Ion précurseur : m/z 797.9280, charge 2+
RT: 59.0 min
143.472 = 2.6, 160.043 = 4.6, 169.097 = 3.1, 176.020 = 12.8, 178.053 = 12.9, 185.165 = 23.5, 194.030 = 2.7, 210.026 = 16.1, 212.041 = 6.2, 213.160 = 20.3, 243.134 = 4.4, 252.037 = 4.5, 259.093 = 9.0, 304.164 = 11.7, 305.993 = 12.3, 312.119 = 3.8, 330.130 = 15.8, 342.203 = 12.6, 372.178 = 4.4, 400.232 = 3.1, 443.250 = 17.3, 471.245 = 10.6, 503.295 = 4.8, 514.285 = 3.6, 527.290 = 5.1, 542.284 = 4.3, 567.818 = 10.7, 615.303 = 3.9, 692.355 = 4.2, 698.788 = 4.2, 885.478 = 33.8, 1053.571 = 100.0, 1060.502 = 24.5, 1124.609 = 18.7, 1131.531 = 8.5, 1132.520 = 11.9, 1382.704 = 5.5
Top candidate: VIEEAPAPGIDEKAR, probability 0.90
Chemical formula: C69H115N19O24; Monoisotopic mass: 1593.8362 Da; Precursor error: +3.3 ppm; Explained intensity: 66%; Bonds covered: 6 of 14; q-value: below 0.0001; From protein: Biotin carboxylase (accC, P37798); Protein positions: 239-253; Protein's organism: Pseudomonas aeruginosa; Observed mass: 1593.841 Da; Order taken from the database: V1-I2, P6-A7, P8-D11, E12-R15
Peak assignments:
| m/z | ion |
|---|---|
| 1053.571 | y10 |
| 885.478 | y8 |
| 185.165 | a2 |
| 213.160 | b2 |
| 1124.609 | y11 |
| 443.250 | a4 |
| 330.130 | int. EEA |
| 342.203 | b3 |
| 471.245 | b4 |
| 259.093 | int. EE |
| 1382.704 | y13 |
| 527.290 | y10++ |
| 503.295 | y4 |
| 372.178 | int. IEE |
| 243.134 | int. IE |
| 542.284 | b5 |
| 312.119 | int. EEA-H2O |
| 514.285 | a5 |
| 169.097 | int. AP |

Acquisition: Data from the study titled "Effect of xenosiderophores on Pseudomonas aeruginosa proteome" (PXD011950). The sample was obtained from Pseudomonas aeruginosa PAO1. Recorded for this sample: strain: PAO1; material: cell lysate; medium: iron-starvation medium. Digestion was done with trypsin. Instrument for these spectra: Q Exactive.